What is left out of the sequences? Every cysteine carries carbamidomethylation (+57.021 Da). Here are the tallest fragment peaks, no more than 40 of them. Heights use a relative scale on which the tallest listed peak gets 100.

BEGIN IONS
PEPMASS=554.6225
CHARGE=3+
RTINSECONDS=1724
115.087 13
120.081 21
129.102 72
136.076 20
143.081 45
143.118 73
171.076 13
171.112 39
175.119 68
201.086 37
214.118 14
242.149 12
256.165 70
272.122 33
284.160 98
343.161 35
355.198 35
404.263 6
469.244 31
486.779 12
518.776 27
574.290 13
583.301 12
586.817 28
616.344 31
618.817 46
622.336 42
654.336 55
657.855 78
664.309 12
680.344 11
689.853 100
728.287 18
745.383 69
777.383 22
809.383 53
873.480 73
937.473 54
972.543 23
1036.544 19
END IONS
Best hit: (+42.01)-AGLAAAEVKEM(+15.99)ETKR (0.99)
Modifications: acetylation on the N-terminus and oxidation on M11; Molecular formula: C69H120N20O25S; Calculated monoisotopic mass: 1660.8454 Da; Cleavages seen: 11 of 14; From protein: glutamine--tRNA ligase (LMXM_15_1440, E9AQD9); Position in protein: 2-16; Precursor neutral mass: 1660.846 Da
Interpreted peaks: 143.081: a(2), 143.118: int GL-CO, 171.076: b(2), 171.112: int GL, 175.119: y(1), 201.086: int AE, 214.118: int AAA, 242.149: int GLA, 256.165: a(3), 272.122: int AAE, 284.160: b(3), 343.161: int AAAE, 355.198: b(4), 404.263: y(3), 469.244: y(7)^2, 486.779: y(8)-CH4SO^2, 518.776: y(8)^2, 574.290: y(9)-H2O^2, 583.301: y(9)^2, 586.817: y(10)-CH4SO^2, 616.344: y(5)-CH4SO, 618.817: y(10)^2, 622.336: y(11)-CH4SO^2, 654.336: y(11)^2, 657.855: y(12)-CH4SO^2, 680.344: y(5), 689.853: y(12)^2, 745.383: y(6)-CH4SO, 809.383: y(6), 873.480: y(7)-CH4SO, 937.473: y(7), 972.543: y(8)-CH4SO, 1036.544: y(8)

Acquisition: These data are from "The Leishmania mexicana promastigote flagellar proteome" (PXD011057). Sample organism: Leishmania mexicana MHOM/GT/2001/U1103. Sample details: run type: fraction series; time: promastigote stage; material: deflagellated cell bodies; extract: detergent-soluble (1% octylglucoside supernatant); fraction: gel slice 3. Peptides were produced with trypsin as the protease. The instrument used was Q Exactive.